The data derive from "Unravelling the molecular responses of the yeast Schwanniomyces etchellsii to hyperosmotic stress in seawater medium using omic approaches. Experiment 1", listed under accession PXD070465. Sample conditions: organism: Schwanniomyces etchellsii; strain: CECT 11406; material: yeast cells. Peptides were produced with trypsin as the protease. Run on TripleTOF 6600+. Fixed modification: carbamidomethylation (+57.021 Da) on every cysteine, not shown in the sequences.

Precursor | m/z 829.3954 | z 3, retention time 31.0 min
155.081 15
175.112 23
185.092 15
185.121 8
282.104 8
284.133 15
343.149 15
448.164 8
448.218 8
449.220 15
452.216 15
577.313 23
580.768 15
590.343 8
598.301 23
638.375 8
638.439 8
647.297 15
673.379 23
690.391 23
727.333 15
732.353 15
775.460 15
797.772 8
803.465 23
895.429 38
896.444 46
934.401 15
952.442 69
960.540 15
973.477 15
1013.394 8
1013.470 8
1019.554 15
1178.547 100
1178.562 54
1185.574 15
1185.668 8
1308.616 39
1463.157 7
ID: SKFDVIITDSSDPEGPAEEFFR (confidence 90%)
Modified residues: none
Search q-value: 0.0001
Stretches of unproven order: S1-I6, T8-D9, P13-E14, P16-A17, E19-R22
Assignments:
155.081,internal-GP
448.218,y7^2
452.216,internal-PEGPA
580.768,y10-H2O^2
598.301,y4
647.297,y11^2
690.391,b6
727.333,y5
803.465,b7
895.429,y7
952.442,y8
1019.554,b9
1178.547,y10
1308.616,b12